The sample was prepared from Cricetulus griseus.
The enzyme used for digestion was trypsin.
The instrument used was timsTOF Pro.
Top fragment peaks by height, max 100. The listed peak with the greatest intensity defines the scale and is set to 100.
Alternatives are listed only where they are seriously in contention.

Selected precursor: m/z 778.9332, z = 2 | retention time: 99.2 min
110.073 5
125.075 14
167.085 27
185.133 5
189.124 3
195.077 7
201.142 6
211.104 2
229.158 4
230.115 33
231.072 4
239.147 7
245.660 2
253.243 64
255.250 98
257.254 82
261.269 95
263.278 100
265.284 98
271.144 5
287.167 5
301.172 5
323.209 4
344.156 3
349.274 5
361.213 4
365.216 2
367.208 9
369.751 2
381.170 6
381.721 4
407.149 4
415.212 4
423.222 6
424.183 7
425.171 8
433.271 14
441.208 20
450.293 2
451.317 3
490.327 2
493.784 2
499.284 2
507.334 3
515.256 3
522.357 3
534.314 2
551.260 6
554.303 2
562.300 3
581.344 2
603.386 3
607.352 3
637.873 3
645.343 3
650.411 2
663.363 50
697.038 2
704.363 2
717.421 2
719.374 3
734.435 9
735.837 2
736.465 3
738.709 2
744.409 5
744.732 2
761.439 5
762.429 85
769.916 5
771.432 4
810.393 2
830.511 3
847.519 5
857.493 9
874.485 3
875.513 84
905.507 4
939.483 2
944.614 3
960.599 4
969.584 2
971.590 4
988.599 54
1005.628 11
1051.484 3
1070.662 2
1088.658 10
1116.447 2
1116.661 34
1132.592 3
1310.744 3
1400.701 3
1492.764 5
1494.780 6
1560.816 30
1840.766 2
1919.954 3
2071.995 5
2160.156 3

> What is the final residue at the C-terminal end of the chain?
N, that is, asparagine.

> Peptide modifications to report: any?
Yes (a TMTpro tag on the N-terminus).

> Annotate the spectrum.
y2 +PN = 230.115 | y3 +N = 344.156 | y4 +P = 441.208 | b1 +[+304.2071]-Q = 433.271 | b2 +T = 534.314 | b3 +E = 663.363 | b4 +V = 762.429 | b5 +L = 875.513 | b6 +L = 988.599 | b7 +Q = 1116.661 | y4-NH3 = 424.183 | a4 = 734.435 | a5 = 847.519 | a6 = 960.599 | a7 = 1088.658

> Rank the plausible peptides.
[+304.2071]-QTEVLLQPNPN
Reliability: almost certain